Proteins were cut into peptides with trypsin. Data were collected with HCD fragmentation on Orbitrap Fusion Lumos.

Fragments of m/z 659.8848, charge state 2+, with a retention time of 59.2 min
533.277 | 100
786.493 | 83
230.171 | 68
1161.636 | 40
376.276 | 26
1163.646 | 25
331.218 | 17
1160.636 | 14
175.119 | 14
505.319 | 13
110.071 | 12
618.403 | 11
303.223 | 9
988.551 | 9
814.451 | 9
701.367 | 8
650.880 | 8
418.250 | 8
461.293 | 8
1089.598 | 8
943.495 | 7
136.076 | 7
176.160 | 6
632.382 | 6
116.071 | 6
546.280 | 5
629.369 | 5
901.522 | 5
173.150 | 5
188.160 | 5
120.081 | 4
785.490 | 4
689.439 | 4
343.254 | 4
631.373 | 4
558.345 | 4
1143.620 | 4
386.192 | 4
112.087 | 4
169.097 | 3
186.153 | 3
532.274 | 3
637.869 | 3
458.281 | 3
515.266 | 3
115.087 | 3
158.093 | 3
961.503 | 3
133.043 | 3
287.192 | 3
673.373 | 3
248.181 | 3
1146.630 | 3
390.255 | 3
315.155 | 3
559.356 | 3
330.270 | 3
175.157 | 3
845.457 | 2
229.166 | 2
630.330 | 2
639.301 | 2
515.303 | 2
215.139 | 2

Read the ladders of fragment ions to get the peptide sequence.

The precursor's neutral mass is 1317.755 Da, given m/z 659.8848 and charge 2+.

y ions in order from the C-terminus, measured from water plus a proton (19.018):
y1 376.276: +357.258 = K(+229.16)
y2 505.319: +129.043 = E
y3 618.403: +113.084 = L/I
y4 689.439: +71.036 = A
y5 786.493: +97.054 = P
y6 901.522: +115.029 = D
y7 988.551: +87.029 = S
Remaining mass between the last y ion and MH+: 330.21 = T with the terminal +229.16

The b ladder begins at 1.007 (a proton) and is read from the N-terminus:
b1 331.218: +330.211 = T with the terminal +229.16
b2 418.250: +87.032 = S
b3 533.277: +115.027 = D
b4 630.330: +97.053 = P
b5 701.367: +71.037 = A
b6 814.451: +113.084 = L/I
b7 943.495: +129.044 = E
Gap from the last b ion to MH+ - H2O: 357.26 = K(+229.16)

The matched sequence, (+229.16)-TSDPALEK(+229.16), has a theoretical mass of 1317.755 Da. The masses do not tell L from I, so that choice is not read from the ladders.

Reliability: 0.99
Assignments:
533.277	b3
786.493	y5
230.171	tag ion
376.276	y1
331.218	b1
505.319	y2
618.403	y3
303.223	a1
988.551	y7
814.451	b6
701.367	b5
650.880	p-H2O++
418.250	b2
943.495	b7
901.522	y6
689.439	y4
169.097	PA internal
515.266	b3-H2O
673.373	a5
390.255	a2
630.330	b4